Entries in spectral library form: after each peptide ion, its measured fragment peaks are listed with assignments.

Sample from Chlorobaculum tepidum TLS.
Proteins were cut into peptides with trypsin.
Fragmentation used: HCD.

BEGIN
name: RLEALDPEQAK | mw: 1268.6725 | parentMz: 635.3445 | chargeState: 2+
     Ion m/z          int   annotation
======================================
     186.123           21
     199.108            3 internal PE-CO
     199.144            5
     200.139            3       y2-H2O
     204.383            2
     210.271            2
     214.118            8
     215.138            5
     218.150           11           y2
     227.102            5  internal PE
     235.108            2
     240.133            2
     249.123            4
     256.092            3
     258.143            2
     260.196            6
     260.441            2
     297.156            4
     299.811            2
     305.182            2
     328.198            4       y3-H2O
     329.181            8       y3-NH3
     337.152            2 internal PEQ-H2O
     346.208            5           y3
     348.191            3
     355.161            9 internal PEQ
     360.657            2
     375.224            2
     399.236            4           b3
     426.198            5 internal PEQA
     457.244            3       y4-H2O
     470.273            4           b4
     546.256            2
     554.291            3       y5-H2O
     571.294            7
     571.353            6
     572.303           33           y5
     583.355            9           b5
     626.398            5
     626.832            3 parent-NH3^2
     637.294            3
     670.506            2
     681.357           11       b6-NH3
     698.383          100           b6
     783.417            2
     796.392            3
     797.356            3
     884.390            4
     896.486            3           a8
     924.477           23           b8
     954.532            3
     995.524            2
    1001.619            3
    1009.507            3
    1010.512            4
    1011.516            4
    1024.538            2           a9
    1027.483            4
    1038.568            3
    1052.536            6           b9
    1055.588            6
    1070.559            5
    1095.576            5      y10-H2O
    1123.577            4          b10
END
Posterior probability: 99%

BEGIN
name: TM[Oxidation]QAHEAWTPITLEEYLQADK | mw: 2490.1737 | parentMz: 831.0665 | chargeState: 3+
     Ion m/z          int   annotation
======================================
     183.149           75
     185.128           51
     187.144           32
     207.113           35
     211.144           29
     215.138           27
     216.098           27
     228.134           28
     270.645           23
     284.196           25
     294.181           43 internal TPI-H2O
     299.171           33
     312.192           45 internal TPI
     315.129           30 internal QAD
     329.183           27
     333.177           38           y3
     334.107           36
     394.178           22
     410.139           28
     412.256           32
     444.209           34       y4-NH3
     461.235           53           y4
     563.741           30
     574.321           25           y5
     612.072           23
     714.284           40           b6
     737.384           30           y6
     785.318           29           b7
     877.040           23
     882.483           35
     907.497           25
     909.430           58
     910.434          100
     945.482           33
     947.484           38
     948.483           54
     971.397           29           b8
     995.464           80           y8
    1002.065           25
    1022.517           31        y17^2
    1023.516           42
    1028.432           31
    1054.444           53       b9-H2O
    1072.448           37           b9
    1108.557           31           y9
    1136.604           87
    1207.596           28
    1209.599           84          y10
    1419.729           39          y12
    1420.752           45
    1742.181           28
END
Posterior probability: 99%

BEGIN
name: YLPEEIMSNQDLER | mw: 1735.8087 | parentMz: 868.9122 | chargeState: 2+
     Ion m/z          int   annotation
======================================
     199.107           45 internal PE-CO
     202.478            6
     224.800            6
     227.102           58  internal PE
     249.160           42           a2
     259.093            6  internal EE
     277.155            7           b2
     285.576            6
     328.150            8
     356.145          100 internal PEE
     417.246           26           y3
     431.451            6
     441.236            9
     469.229           30 internal LPEE
     524.272           11
     532.273            8           y4
     555.202            7
     731.339            9
     774.373           15           y6
     799.605            7
     805.427           18
     805.515           25
     861.405           69           y7
     926.085            8
     928.519            8
     992.445           93           y8
    1001.387            8
    1001.557           10
    1105.530           48           y9
    1216.564            9      y10-H2O
    1234.572           46          y10
    1363.613           25          y11
    1460.671           33          y12
    1461.668           36  y12 isotope
END
Posterior probability: 99%

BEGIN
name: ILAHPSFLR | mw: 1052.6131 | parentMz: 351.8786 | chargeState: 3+
     Ion m/z          int   annotation
======================================
     181.108           15 internal AH-CO
     185.092            5  internal PS
     192.077           14
     195.076            4
     195.113            2
     199.180            6           a2
     207.113            3 internal SF-CO
     209.103           29  internal AH
     209.139            3
     215.139            1
     220.108            1
     233.164            4 internal FL-CO
     235.107            2  internal SF
     235.119            8  internal HP
     237.098            2
     237.134            6
     239.067            3
     255.145            3
     260.103            1
     261.160            2  internal FL
     268.956            1
     271.176            6       y2-NH3
     278.198            4
     280.177           14
     288.133            1
     288.203            4           y2
     295.153            2
     304.177            8
     310.182            2         b6^2
     312.177            3
     314.150            8 internal PSF-H2O
     322.187           14 internal LAH
     327.213            2
     332.160           11 internal PSF
     369.706            6     y6-H2O^2
     378.711            3         y6^2
     417.250            3
     418.245            5       y3-NH3
     425.261            2
     428.519            1
     435.271            5           b4
     445.246            3 internal PSFL
     478.047            1
     504.292            2       y4-H2O
     505.276            1       y4-NH3
     522.304           15           y4
     541.179            1
     554.305            2
     559.323            1
     571.338            2
     582.307            2
     584.321            1
     601.346            7       b6-H2O
     602.331            7       y5-NH3
     619.356          100           b6
     619.417            2
     641.336            4
     756.416            6           y6
     770.379            6
     790.865            1
     806.997            1
    1001.847            1
    1001.962            2
    1044.361            1
END
Posterior probability: 99%